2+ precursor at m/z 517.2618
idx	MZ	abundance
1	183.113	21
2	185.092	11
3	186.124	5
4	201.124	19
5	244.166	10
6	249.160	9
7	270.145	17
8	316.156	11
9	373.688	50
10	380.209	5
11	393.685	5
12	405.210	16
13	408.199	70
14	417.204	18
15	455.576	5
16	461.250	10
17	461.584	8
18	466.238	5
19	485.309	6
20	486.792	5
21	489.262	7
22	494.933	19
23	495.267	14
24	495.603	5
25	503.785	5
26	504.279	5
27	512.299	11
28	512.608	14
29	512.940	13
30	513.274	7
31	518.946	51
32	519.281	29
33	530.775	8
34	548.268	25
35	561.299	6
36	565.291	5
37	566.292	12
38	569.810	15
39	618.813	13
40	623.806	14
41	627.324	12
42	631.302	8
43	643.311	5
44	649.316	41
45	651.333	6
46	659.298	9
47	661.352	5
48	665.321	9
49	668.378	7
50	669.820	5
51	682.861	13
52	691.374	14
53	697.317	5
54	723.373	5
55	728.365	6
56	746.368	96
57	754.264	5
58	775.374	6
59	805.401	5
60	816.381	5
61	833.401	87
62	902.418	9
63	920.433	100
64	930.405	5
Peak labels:
405.21 → y3 +TER
548.27 → y4 +E(me)
649.32 → y5 +T
746.37 → y6 +P
373.69 → y6^2
833.40 → y7 +S
417.20 → y7^2
920.43 → y8 +S
201.12 → b2 +IS
631.30 → y5-18
316.16 → y5-18^2
816.38 → y7-17
408.20 → y7-18^2
902.42 → y8-18
183.11 → b2-18
270.15 → b3-18
185.09 → internal SP
Peptide matches: {"ISSPTE(me)TER": "fairly confident, 85%", "something else": "doubtful, 15%"}
PTMs: methylation on E6
Theoretical neutral mass: 1032.5088 Da
Mass error: +0.3 ppm
Bonds covered: 6 of 8
Residues whose order the peaks leave open: T7-R9

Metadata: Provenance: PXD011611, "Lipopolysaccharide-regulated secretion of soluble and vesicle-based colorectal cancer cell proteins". The sample was prepared from Homo sapiens. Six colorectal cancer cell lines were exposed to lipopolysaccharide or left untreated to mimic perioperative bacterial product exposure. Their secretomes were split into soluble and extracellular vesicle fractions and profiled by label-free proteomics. Experimental condition: health: colorectal cancer. The proteins were cleaved with trypsin. Fragment spectra were generated by HCD and measured on Q Exactive.